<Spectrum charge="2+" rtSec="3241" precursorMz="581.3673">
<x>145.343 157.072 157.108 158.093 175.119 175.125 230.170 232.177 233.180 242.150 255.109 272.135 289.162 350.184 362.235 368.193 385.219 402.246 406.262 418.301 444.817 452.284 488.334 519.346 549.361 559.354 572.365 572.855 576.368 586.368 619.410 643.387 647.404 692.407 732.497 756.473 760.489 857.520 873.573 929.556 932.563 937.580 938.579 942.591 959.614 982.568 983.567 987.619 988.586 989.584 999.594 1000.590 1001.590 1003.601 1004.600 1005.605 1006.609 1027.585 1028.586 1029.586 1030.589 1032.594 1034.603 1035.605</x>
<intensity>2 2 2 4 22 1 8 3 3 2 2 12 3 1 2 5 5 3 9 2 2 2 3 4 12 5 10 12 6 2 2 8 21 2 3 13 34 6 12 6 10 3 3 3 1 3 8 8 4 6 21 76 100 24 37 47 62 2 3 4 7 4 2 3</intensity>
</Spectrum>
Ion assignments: y(1)-H2O at 157.108 | y(1)-NH3 at 158.093 | y(1) at 175.119 | internal-LGA at 242.150 | y(2)-NH3 at 272.135 | y(2) at 289.162 | y(3)-NH3 at 385.219 | y(3) at 402.246 | b(1) at 406.262 | b(2) at 519.346 | precursor-H2O(2+) at 572.365 | precursor-NH3(2+) at 572.855 | b(3) at 576.368 | y(5) at 586.368 | a(4) at 619.410 | y(6) at 643.387 | b(4) at 647.404 | a(5) at 732.497 | y(7) at 756.473 | b(5) at 760.489 | b(6) at 873.573 | b(7) at 987.619
Best hit: [TMTpro]-TLGAILNR
Confidence in the match: high
Elemental formula: C45[13C]7H93N13[15N]2O14; Matched intensity: 28%; Bonds covered: 7 of 7; Source protein: Hexokinase-1 (Hk1, P17710); Position in protein: 445-452; Measured neutral mass: 1160.720 Da; Specificity: one end was not made by the enzyme

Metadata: The sample is from Mus musculus. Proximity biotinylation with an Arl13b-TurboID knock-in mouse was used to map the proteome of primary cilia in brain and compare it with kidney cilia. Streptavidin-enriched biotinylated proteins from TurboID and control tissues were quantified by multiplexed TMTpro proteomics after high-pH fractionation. The proteins were cleaved with trypsin. The fragments were produced by HCD.